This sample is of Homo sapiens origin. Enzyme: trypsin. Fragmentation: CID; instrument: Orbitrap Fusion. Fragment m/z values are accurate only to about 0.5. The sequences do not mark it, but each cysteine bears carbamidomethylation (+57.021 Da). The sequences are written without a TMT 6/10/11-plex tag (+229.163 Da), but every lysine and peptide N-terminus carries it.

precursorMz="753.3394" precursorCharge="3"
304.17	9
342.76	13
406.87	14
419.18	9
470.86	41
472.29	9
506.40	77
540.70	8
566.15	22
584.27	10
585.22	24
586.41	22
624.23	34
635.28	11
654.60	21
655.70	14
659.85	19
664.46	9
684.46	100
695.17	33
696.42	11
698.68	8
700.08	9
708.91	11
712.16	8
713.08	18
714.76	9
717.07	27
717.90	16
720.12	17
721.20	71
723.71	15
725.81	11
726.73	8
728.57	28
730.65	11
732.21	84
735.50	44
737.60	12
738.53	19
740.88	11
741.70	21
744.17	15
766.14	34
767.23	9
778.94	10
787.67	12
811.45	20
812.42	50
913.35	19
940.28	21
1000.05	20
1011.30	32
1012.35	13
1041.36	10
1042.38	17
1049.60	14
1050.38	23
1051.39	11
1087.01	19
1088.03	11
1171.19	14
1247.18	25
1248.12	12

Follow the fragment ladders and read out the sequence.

The precursor sits at m/z 753.3394 with charge 3+, so the neutral mass is 2256.996 Da.

y series, read from the C-terminus, starting from water plus a proton (19.018):
y2 304.17: +285.15 = a gap that fits E + R, or V + W (order open)
y3 419.18: +115.01 = D
y4 566.15: +146.97 = a mass that would fit F, or M(+15.99)
y5 695.17: +129.02 = E
y6 766.14: +70.97 = A
y7 913.35: +147.21 = a mass that would fit F, or M(+15.99)
y8 1000.05: +86.70 = S
y10 1247.18: +247.13 = a gap that fits C(+57.02) + S (order open)
From the last y ion to the whole peptide (MH+): 1010.82 = residues left unassigned

Series: b; read from: N-terminus; start: a proton (1.007):
b2 472.29: +471.28 = a gap that fits E + L/I, or N + Q, after taking off the terminal +229.16 (order open)
b3 585.22: +112.93 = L/I
b4 684.46: +99.24 = V
b5 812.42: +127.96 = Q
b6 940.28: +127.86 = Q
b7 1011.30: +71.02 = A

These singly charged ions give only part of the sequence: [471.28 Da]LVQQA[247.13 Da]S[147.21 Da]AE[146.97 Da]D[285.15 Da]. Each L may be isoleucine.

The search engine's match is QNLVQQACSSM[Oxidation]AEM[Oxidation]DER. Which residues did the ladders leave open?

[TMT6plex]-QN accounts for the 471.28 gap (calc. 471.264).
C[Carbamidomethyl]S accounts for the 247.13 gap (calc. 247.063).
M[Oxidation] accounts for the 147.21 gap (calc. 147.035).
M[Oxidation] accounts for the 146.97 gap (calc. 147.035).
ER accounts for the 285.15 gap (calc. 285.144).
Total: 2256.998 Da calculated, 2256.996 Da from the precursor.

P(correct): 99%
Assigned peaks:
- y2 +ER, 304.17
- y3 +D, 419.18
- y4 +M[Oxidation], 566.15
- y5 +E, 695.17
- y6 +A, 766.14
- y7 +M[Oxidation], 913.35
- y8 +S, 1000.05
- y10 +CS, 1247.18
- y10++, 624.23
- y11++ +A, 659.85
- y12++ +Q, 723.71
- y13++ +Q, 787.67
- b2 +QN, 472.29
- b3 +L, 585.22
- b4 +V, 684.46
- b5 +Q, 812.42
- b6 +Q, 940.28
- b6++, 470.86
- b7 +A, 1011.30
- b7++, 506.40
- b16++, 1042.38
- y6 isotope, 767.23
- b7 isotope, 1012.35
- y10 isotope, 1248.12